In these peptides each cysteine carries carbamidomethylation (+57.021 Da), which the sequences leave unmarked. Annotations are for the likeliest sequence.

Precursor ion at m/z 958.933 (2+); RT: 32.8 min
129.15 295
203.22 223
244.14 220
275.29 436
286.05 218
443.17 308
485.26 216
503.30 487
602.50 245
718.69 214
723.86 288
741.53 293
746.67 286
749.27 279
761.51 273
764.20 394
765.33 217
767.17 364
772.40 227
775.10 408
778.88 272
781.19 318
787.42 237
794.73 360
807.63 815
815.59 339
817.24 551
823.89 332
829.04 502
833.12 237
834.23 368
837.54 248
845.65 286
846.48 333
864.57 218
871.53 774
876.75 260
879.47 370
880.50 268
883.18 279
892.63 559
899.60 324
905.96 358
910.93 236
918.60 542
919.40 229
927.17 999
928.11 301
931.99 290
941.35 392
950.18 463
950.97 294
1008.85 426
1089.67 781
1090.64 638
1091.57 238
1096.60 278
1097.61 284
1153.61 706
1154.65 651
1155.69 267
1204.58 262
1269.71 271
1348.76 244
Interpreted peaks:
807.63: y15++
1153.61: y10+
1154.65: y10+ isotope
503.30: y4+
950.18: prec-H2O++
275.29: y2+
764.20: b8+
129.15: y1-H2O+
749.27: y6+
1096.60: y9+
602.50: y5+
286.05: b3-H2O+
765.33: b8+ isotope
485.26: y4-H2O+
Peptide candidates:
  TSDSNGSDGPYSM(ox)VLDKK - firm
Chemical formula: C78H125N21O33S
Explained intensity: 24%
Neutral mass: 1915.851 Da

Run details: Sample organism: Arabidopsis thaliana. Conditions of this sample: treatment: CLE45 peptide; material: roots; dose: 20 nM; time: 3 h treatment; extract: anti-GFP immunoprecipitate, gel lane 15-250 kDa. Proteins were cut into peptides with trypsin. MS instrument: Orbitrap Fusion. Fragment masses are of low resolution, good to about 0.5 m/z.